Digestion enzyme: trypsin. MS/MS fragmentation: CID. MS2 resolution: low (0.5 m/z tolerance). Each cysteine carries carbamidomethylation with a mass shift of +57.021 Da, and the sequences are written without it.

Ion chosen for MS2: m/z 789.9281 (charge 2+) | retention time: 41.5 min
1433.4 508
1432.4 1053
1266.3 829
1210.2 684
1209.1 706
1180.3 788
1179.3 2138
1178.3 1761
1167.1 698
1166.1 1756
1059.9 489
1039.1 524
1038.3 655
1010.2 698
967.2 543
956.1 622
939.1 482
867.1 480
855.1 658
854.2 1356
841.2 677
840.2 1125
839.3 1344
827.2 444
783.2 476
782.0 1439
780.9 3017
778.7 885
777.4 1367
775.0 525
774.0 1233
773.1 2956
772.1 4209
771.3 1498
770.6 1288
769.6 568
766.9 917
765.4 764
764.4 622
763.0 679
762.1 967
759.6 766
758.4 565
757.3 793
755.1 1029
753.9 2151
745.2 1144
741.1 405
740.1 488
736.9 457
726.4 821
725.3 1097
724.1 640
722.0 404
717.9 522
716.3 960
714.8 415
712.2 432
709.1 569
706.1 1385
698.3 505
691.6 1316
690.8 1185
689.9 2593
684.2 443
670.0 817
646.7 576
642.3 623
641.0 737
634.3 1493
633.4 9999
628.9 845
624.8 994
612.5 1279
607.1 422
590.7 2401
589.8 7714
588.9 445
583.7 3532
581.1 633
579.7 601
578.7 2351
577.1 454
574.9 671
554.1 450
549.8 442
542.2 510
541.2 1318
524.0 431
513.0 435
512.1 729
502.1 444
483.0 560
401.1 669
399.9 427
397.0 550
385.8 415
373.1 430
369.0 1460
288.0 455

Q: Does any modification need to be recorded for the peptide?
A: No, none to report.

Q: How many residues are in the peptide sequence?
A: Residue count: 16.

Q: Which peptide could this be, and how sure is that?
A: AEISPNQGGPSPALIK [99%]

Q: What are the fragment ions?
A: y13(2+) (633.4), y12(2+) (589.8), precursor-H2O(2+) (780.9), y14(2+) (689.9), y12 or a13 (1178.3), b9 (854.2), y9 (839.3), y5 (541.2), y7 (725.3), b15 (1432.4), b4 (401.1), b9 13C (855.1), b11 (1038.3), y8-H2O (764.4), y10 (967.2), b11 13C (1039.1), y5 13C (542.2), b15 13C (1433.4), b7 (740.1), a7 (712.2), b7-H2O (722.0)

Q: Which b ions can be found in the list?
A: b4, b7, b9, b11 and b15.

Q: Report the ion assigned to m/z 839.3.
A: That peak, m/z 839.3, is y9: the last 9 residues (GGPSPALIK), charge 1+.